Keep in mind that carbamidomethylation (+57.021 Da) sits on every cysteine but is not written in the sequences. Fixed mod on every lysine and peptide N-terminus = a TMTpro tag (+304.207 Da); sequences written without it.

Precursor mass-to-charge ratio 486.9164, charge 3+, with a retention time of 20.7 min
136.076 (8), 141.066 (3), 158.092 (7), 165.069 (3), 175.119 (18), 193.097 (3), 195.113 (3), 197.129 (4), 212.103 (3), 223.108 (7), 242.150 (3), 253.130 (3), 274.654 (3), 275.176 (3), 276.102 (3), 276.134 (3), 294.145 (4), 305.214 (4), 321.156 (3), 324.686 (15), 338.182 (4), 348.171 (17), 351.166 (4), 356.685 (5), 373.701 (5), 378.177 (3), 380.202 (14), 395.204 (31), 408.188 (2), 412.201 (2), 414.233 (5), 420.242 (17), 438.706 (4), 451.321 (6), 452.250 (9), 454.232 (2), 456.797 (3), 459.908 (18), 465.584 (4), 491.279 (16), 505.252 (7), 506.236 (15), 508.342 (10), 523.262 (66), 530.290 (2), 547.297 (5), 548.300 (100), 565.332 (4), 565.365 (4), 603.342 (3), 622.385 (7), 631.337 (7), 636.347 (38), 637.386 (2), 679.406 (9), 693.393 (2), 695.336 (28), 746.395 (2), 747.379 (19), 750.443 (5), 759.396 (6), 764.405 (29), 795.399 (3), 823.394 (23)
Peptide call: DAGM[+15.9949]QLQGYR
ID confidence: 99%
Mods: oxidation on M4
Chemical formula: C55[13C]7H100N16[15N]2O20S
Monoisotopic mass: 1457.7258 Da
Precursor error: +1.1 ppm
Intensity explained: 69%
Source protein: Aspartate aminotransferase, mitochondrial (Got2, P05202)
Location: 171-180
Precursor neutral mass: 1457.727 Da
Ion assignments: imm(Y) at 136.076, y(1)-NH3 at 158.092, y(1) at 175.119, internal QL at 242.150, internal M[+15.9949]Q at 276.102, intact tag at 305.214, y(2)-NH3 at 321.156, y(2) at 338.182, y(3)-NH3 at 378.177, y(3) at 395.204, b(1) at 420.242, precursor-CH4SO³⁺ at 465.584, b(2) at 491.279, y(4)-H2O at 505.252, y(4)-NH3 at 506.236, y(4) at 523.262, b(3)-H2O at 530.290, b(3) at 548.300, b(4)-CH4SO at 631.337, y(5) at 636.347, b(4) at 695.336, y(6)-NH3 at 747.379, b(5)-CH4SO at 759.396, y(6) at 764.405, a(5) at 795.399, b(5) at 823.394

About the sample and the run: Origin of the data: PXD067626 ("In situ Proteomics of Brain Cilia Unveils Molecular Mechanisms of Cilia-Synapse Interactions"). Sample from Mus musculus. The sample: extract: streptavidin-enriched biotinylated proteins; fraction: fraction 5. Proteolytic enzyme: trypsin. Fragmentation by HCD.